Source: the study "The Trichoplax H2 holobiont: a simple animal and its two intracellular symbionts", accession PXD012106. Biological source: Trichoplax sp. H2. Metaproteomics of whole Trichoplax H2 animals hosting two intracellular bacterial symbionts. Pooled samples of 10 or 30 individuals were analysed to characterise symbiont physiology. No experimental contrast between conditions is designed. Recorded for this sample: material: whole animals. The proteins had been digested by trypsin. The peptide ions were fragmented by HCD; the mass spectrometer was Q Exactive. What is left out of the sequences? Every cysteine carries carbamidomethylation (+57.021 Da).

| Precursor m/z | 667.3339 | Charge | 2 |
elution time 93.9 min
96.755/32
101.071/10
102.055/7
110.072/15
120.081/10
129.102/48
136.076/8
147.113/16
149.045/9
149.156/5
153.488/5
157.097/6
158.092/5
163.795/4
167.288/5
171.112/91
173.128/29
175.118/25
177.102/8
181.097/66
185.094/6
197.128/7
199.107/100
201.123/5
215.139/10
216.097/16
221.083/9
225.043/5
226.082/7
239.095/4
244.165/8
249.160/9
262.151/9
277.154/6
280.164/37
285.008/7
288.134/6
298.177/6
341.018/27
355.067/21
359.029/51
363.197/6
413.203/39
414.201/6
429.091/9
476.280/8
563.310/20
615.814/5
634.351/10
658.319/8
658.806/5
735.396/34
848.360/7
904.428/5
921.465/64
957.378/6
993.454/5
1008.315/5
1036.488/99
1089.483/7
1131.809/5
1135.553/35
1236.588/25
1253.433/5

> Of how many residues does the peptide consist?
13 residues.

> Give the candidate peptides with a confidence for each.
PTVDGETASLSTR, probability 0.99

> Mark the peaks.
102.055: imm E | 158.092: y1-NH3 | 171.112: a2 | 173.128: internal-TV-CO | 175.118: y1 | 181.097: b2-H2O | 199.107: b2 | 201.123: internal-TV | 280.164: b3-H2O | 298.177: b3 | 363.197: y3 | 413.203: b4 | 476.280: y4 | 563.310: y5 | 634.351: y6 | 658.319: precursor-H2O++ | 735.396: y7 | 904.428: y9-NH3 | 921.465: y9 | 1036.488: y10 | 1135.553: y11 | 1236.588: y12

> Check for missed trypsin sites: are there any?
Missed cleavages: none.

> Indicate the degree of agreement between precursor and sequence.
The calculated value is m/z 667.3333, and the resulting error is +0.8 ppm.

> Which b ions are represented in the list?
b2, b3 and b4.

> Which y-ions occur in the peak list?
y1, y3, y4, y5, y6, y7, y9, y10, y11 and y12.